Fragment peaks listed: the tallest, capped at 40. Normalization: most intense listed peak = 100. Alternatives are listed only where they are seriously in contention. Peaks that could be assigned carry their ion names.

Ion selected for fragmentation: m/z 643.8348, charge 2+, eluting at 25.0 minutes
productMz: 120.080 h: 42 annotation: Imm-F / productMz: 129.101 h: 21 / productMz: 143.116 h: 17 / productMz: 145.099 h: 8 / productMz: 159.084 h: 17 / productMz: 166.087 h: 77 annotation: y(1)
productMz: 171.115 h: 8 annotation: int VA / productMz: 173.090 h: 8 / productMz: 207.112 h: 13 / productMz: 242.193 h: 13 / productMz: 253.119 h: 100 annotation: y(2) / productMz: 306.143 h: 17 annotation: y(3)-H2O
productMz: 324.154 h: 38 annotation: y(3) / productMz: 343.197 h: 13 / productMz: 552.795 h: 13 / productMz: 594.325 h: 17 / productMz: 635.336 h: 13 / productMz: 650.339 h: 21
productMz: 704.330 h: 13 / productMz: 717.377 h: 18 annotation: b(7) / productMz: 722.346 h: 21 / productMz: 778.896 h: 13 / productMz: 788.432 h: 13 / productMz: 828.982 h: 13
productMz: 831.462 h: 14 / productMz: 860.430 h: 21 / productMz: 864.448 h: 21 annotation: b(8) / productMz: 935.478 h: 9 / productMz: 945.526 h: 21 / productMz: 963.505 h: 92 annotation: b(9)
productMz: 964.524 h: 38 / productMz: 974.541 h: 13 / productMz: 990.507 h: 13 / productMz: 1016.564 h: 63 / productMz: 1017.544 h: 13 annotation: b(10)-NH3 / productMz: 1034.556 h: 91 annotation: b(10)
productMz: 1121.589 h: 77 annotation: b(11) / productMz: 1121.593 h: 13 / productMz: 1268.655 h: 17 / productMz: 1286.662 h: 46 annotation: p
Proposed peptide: LKSATESFVASF, good
Mass error: -0.3 ppm
Share of listed intensity explained: 58%
Bonds covered: 5 of 11
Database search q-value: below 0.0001

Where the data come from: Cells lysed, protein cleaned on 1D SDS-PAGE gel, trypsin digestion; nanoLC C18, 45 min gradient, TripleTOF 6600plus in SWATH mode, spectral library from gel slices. The sample: organism: Schwanniomyces etchellsii; strain: CECT 11406; material: yeast cells. Enzyme used for proteolysis: trypsin. Instrument for these spectra: TripleTOF 6600+.